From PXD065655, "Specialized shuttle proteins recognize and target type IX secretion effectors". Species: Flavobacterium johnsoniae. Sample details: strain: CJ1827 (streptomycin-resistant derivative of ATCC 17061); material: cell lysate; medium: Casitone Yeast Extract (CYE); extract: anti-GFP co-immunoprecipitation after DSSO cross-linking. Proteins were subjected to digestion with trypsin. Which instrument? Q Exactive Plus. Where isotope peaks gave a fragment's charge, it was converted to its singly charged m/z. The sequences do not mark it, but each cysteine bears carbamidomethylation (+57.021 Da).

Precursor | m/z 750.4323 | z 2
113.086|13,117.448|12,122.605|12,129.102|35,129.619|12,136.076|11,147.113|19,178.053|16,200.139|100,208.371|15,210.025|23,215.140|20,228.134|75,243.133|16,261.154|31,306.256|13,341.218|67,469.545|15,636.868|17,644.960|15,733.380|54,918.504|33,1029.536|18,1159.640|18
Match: NILIQGKPFDINK
How sure: 0.99
Precursor mass error: -0.5 ppm | Backbone bonds with an ion: 6 of 12 | Protein match: 5'-Nucleotidase domain protein (Fjoh_3472, A5FE84) | Location: 189-201 | Species: Flavobacterium johnsoniae | Order not shown by the fragments: N1-I2, I4-Q5, G6-K7, P8-I11
Annotated peaks: y(1) 147.113, y(2) 261.154, y(6) 733.380, y(8) 918.504, y(10) 1159.640, y(11)^2 636.868, b(2) 228.134, b(3) 341.218, y(1)-H2O 129.102, y(9)-NH3 1029.536, a(2) 200.139